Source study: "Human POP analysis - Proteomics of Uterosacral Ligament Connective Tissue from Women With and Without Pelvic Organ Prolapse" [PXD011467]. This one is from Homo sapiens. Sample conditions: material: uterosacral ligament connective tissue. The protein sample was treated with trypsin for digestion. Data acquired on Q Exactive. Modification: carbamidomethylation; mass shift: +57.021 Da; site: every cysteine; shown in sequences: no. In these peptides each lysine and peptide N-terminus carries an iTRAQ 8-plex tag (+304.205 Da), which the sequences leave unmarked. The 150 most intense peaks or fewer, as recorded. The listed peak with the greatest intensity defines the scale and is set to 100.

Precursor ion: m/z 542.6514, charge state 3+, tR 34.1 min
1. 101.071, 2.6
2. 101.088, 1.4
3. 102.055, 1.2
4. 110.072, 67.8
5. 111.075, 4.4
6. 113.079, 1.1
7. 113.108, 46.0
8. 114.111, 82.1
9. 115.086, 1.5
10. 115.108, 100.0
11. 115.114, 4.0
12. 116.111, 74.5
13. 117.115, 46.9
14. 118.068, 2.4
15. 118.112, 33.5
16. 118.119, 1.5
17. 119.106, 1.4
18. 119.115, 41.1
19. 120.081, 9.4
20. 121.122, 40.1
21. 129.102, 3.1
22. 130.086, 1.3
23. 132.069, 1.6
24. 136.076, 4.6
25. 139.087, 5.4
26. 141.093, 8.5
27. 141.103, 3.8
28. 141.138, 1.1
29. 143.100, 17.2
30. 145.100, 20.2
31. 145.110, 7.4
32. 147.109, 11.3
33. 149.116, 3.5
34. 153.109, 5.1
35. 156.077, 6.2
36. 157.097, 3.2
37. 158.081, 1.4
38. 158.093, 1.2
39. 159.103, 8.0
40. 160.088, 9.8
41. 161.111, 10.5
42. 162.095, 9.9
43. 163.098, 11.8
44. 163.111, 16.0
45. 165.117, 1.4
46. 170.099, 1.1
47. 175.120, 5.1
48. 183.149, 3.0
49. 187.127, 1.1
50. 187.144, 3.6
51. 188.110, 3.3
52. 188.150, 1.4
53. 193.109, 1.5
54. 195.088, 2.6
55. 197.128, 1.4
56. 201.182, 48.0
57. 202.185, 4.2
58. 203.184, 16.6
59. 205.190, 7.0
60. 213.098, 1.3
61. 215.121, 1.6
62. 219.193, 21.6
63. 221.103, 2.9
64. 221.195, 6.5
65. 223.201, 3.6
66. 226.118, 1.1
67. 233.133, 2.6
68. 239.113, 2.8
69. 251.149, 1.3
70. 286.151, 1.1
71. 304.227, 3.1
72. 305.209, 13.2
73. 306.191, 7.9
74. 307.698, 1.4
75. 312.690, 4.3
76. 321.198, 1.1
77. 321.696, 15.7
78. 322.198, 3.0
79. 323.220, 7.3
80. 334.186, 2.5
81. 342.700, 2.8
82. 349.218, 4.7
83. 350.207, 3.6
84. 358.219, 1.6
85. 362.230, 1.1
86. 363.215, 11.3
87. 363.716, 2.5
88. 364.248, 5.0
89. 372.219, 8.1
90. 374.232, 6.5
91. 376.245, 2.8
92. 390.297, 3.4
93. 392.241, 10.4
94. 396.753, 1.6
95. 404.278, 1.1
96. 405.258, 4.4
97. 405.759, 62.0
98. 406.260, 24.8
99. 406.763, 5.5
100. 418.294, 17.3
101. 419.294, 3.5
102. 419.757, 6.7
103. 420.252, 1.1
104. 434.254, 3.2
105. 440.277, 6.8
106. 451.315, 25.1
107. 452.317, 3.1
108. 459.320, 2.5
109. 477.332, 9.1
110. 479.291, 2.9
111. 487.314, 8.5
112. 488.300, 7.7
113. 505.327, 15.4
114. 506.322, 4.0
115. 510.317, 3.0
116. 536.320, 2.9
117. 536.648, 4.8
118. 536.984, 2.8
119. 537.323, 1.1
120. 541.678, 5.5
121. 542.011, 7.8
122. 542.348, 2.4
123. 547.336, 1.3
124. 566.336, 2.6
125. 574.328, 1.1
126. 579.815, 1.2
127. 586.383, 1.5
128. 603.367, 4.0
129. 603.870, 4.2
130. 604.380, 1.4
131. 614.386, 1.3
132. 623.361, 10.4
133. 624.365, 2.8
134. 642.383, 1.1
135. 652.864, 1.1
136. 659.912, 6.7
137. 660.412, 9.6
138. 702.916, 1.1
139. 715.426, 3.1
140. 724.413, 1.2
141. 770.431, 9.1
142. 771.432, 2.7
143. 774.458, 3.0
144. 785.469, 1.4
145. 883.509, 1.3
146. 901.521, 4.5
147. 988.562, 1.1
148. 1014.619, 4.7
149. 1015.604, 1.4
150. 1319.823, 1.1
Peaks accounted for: y1 451.315 | y2 566.336 | y3 623.361 | y4 770.431 | y5 883.509 | b1 392.241 | b2 505.327 | b3 642.383 | b3 2+ 321.696 | b4 2+ 372.219 | b2-H2O 487.314 | b3-H2O 2+ 312.690 | b4-H2O 2+ 363.215 | b5-H2O 2+ 419.757 | a1 364.248 | a2 477.332 | a3 614.386 | prec-H2O 3+ 536.648 | H immonium 110.072 | whole tag 305.209 | reporter ion 113.108 | reporter ion 114.111 | reporter ion 115.108 | reporter ion 115.114 | reporter ion 116.111 | reporter ion 117.115 | reporter ion 118.112 | reporter ion 118.119 | reporter ion 119.106 | reporter ion 119.115 | reporter ion 121.122 | H immonium isotope 111.075 | b3 2+ isotope 322.198 | b4-H2O 2+ isotope 363.716 | y1 isotope 452.317 | prec-H2O 3+ isotope 536.984 | prec-H2O 3+ 2nd isotope 537.323 | y3 isotope 624.365 | y4 isotope 771.432
Possible sequences:
* SLHTLFGDK (99%)
Chemical formula: C60[13C]14H120N18[15N]2O20; Monoisotopic mass: 1624.9398 Da; Bonds covered: 8 of 8; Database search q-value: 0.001; Protein's organism: Homo sapiens; Neutral mass: 1624.932 Da; Residues the ladder does not order: none